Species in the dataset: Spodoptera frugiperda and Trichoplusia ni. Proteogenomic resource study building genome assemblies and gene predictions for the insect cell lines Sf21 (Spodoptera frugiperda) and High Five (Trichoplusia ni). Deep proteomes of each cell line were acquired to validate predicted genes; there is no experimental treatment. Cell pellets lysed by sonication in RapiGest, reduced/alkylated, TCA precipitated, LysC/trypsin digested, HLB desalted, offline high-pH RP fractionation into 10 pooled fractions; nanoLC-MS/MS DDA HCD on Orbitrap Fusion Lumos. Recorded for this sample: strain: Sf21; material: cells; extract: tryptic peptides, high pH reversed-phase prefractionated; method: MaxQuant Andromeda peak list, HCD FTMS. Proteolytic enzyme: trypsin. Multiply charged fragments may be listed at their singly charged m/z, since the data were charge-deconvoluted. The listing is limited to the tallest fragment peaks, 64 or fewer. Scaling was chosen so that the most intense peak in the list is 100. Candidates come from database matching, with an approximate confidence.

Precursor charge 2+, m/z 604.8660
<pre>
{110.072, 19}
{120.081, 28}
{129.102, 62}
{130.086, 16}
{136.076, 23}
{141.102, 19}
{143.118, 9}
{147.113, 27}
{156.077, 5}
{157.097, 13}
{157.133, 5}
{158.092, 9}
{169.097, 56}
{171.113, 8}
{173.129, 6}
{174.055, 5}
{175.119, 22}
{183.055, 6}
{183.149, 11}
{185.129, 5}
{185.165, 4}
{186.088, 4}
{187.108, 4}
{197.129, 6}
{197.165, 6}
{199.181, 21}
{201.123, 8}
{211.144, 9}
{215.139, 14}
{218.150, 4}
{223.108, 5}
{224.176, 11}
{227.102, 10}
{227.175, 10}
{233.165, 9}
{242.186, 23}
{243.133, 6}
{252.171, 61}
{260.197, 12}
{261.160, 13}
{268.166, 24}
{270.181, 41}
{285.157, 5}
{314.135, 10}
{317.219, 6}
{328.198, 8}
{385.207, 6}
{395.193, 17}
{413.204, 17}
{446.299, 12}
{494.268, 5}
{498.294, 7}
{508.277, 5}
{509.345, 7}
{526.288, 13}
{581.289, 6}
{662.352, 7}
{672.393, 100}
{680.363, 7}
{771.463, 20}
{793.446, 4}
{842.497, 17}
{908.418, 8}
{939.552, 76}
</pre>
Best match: [Formyl]-KLPAVPESVLK (strong)
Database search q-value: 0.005
Neutral mass: 1207.717 Da
Order taken from the database: P6-E7, S8-V9
Assignments: a1 = 129.102, y1-NH3 = 130.086, internal PA-CO = 141.102, internal AV-CO = 143.118, y1 = 147.113, b1 = 157.097, internal PA = 169.097, internal AV = 171.113, internal LP-CO = 183.149, internal SV = 187.108, internal VP = 197.129, internal LP = 211.144, internal PE = 227.102, a2 = 242.186, b2-H2O = 252.171, y2 = 260.197, internal PAV = 268.166, b2 = 270.181, internal PES = 314.135, internal VPES = 413.204, y4 = 446.299, internal PESVL = 526.288, internal PAVPES = 581.289, y6 = 672.393, y7 = 771.463, y8 = 842.497, y9 = 939.552